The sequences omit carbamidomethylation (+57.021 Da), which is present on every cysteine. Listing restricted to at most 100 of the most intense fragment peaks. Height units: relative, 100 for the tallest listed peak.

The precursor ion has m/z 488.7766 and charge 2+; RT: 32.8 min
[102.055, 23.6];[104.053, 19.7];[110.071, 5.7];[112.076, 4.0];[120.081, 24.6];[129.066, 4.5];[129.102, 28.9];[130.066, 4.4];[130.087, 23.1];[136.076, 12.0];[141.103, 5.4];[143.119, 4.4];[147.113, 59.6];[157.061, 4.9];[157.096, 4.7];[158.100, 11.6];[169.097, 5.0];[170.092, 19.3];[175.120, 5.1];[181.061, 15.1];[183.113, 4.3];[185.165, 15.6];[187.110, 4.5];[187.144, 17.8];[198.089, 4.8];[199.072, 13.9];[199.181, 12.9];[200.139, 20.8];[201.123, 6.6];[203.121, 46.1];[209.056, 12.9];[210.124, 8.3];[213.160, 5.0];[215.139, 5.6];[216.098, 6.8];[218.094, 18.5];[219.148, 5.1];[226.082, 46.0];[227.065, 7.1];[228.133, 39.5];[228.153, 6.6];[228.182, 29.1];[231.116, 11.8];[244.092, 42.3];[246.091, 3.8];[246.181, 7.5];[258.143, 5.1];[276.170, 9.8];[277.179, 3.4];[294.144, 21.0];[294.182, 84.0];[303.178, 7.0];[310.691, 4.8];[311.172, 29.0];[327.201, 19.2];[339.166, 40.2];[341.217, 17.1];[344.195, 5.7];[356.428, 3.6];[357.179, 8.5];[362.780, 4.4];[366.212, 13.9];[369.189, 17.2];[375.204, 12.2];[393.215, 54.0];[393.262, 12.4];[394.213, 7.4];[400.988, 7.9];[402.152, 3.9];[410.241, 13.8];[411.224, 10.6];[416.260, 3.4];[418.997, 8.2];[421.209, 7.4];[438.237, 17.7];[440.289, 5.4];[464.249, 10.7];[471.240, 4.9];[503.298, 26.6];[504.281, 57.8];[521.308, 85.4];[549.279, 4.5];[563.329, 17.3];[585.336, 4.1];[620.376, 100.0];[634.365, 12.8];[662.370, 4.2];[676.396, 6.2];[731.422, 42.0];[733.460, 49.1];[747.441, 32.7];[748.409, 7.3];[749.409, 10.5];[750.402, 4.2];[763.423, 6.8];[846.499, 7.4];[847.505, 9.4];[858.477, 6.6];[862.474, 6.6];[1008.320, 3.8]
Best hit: ENLVQVFK, almost certain, 99%
Molecular formula: C45H73N11O13
Calculated mass: 975.5389 Da
Error: -0.3 ppm
Share of listed intensity explained: 53%
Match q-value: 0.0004
Source protein: Distal membrane arm assembly component 2 like (DMAC2L, A0A9L0S894)
Assigned peaks:
y5: 620.376
y4: 521.308
y2: 294.182
y1: 147.113
y4-NH3: 504.281
y6: 733.460
b2-H2O: 226.082
b2: 244.092
b3-H2O: 339.166
int(NL): 228.133
y1-H2O: 129.102
y4-H2O: 503.298
Imm-F: 120.081
a1: 102.055
y1-NH3: 130.087
int(NL-CO): 200.139
int(NLV): 327.201
b4-H2O: 438.237
int(LVQ): 341.217
int(LV-CO): 185.165
int(QVF): 375.204
y2-H2O: 276.170
y7: 847.505
b3: 357.179
b2-NH3: 227.065
a2: 216.098
int(LVQV): 440.289
int(LV): 213.160
y5++: 310.691
Likely also present: NMPAFLAGR (2+, m/z 488.76): y1 175.120, b2 246.091, y3 303.178, y4 416.260, y5 563.329, y6 634.365, y7 731.422

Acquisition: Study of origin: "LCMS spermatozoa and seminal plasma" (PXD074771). Biological source: Equus caballus. Experimental condition: material: spermatozoa (semen pellet). Digestion of the proteins employed trypsin. Tandem mass spectra were obtained on Q Exactive HF by means of HCD fragmentation.